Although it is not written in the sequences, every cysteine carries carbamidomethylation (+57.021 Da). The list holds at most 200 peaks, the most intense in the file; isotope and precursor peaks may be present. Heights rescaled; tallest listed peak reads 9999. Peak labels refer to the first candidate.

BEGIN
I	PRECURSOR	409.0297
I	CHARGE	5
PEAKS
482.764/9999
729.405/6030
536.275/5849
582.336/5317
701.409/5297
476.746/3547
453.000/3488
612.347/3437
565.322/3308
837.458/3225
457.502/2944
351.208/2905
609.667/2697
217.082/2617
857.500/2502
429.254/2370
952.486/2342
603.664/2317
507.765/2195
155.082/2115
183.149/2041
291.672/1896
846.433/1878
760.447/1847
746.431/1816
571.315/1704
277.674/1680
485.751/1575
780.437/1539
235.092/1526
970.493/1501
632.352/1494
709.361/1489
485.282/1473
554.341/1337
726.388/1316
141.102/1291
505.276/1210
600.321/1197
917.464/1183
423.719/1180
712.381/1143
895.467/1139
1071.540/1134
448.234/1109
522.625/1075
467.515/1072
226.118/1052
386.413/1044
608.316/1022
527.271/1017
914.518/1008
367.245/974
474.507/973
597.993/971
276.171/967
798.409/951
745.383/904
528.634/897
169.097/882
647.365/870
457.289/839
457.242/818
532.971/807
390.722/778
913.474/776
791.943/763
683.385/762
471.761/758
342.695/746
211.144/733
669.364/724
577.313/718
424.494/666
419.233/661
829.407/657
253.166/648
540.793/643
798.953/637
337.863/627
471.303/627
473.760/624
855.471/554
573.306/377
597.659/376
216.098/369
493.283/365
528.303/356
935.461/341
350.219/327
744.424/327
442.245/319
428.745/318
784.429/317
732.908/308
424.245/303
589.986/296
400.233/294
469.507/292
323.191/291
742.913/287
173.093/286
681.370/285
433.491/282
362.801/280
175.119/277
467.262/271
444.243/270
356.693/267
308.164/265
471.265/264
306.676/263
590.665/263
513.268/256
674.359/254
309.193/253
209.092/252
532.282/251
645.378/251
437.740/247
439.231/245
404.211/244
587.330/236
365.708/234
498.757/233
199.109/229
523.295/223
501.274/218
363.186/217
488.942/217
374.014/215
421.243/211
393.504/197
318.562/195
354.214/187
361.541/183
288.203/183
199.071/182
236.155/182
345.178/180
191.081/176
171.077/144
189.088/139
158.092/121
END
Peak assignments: 235.092 = y2, 363.186 = y3, 846.433 = y7, 423.719 = y7(2+), 917.464 = y8, 507.765 = y9(2+), 1071.540 = y10, 536.275 = y10(2+), 600.321 = y11(2+), 573.306 = y15(3+), 386.413 = y17(5+), 211.144 = b2, 217.082 = y2-18, 345.178 = y3-18, 173.093 = y3-18(2+), 829.407 = y7-17, 498.757 = y9-18(2+), 527.271 = y10-18(2+), 780.437 = b14-18(2+), 183.149 = a2
Proposed sequence: LPLRSQFKGPAPRETKDT
Confidence: fairly confident, 90%
Modifications: none
Monoisotopic mass: 2040.1116 Da
Species: Mus musculus
Measured neutral mass: 2040.112 Da
Order not shown by the fragments: R4-F7, P12-T15, D17-T18

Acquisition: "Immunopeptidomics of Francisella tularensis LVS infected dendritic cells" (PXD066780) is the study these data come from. A protease was not used on the sample before the peptides were measured. The experiment used Q Exactive as its mass spectrometer.